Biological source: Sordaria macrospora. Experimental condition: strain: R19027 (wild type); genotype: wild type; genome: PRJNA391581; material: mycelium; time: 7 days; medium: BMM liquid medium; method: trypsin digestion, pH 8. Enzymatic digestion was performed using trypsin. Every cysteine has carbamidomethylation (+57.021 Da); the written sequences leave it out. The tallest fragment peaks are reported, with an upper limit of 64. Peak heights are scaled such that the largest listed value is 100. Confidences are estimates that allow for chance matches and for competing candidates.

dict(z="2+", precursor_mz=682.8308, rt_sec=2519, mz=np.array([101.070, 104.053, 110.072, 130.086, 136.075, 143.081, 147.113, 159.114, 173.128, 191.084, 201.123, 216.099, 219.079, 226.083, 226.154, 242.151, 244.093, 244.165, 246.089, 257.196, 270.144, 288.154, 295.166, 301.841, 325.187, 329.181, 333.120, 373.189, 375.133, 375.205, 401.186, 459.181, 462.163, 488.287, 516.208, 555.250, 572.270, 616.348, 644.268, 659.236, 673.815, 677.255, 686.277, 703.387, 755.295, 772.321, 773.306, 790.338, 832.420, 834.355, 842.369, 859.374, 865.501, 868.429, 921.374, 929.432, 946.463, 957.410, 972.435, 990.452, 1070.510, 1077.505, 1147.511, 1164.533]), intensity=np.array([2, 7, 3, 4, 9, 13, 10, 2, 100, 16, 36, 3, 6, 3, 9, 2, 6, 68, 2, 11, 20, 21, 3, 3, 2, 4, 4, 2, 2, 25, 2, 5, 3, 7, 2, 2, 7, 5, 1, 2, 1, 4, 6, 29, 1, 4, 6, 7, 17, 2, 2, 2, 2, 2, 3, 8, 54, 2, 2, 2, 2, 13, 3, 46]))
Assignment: SLSMNESQIMPK, 0.99
Chemical formula: C56H97N15O20S2
Theoretical neutral mass: 1363.6476 Da
Error: -0.4 ppm
Bonds covered: 9 of 11
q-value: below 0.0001
From protein: Fatty acid synthase subunit alpha (SMACR_00841, A0A8S8ZM27)
Protein positions: 129-140
Taxon: Sordaria macrospora
Neutral mass: 1363.647 Da
Order taken from the database: S1-L2, E6-S7
Peak identities: 147.113: y1; 244.165: y2; 375.205: y3; 488.287: y4; 616.348: y5; 832.420: y7; 946.463: y8; 1077.505: y9; 1164.533: y10; 201.123: b2; 288.154: b3; 990.452: b9; 130.086: y1-17; 226.154: y2-18; 929.432: y8-17; 1147.511: y10-17; 270.144: b3-18; 401.186: b4-18; 516.208: b5-17; 644.268: b6-18; 972.435: b9-18; 173.128: a2; 191.084: int. SM-28; 216.099: int. SQ; 219.079: int. SM; 226.083: int. NE-18; 242.151: int. QI; 244.093: int. NE; 246.089: int. MN; 329.181: int. SQI; 333.120: int. SMN; 373.189: int. QIM; 375.133: int. MNE; 459.181: int. NESQ; 462.163: int. SMNE; 101.070: Q immonium; 104.053: M immonium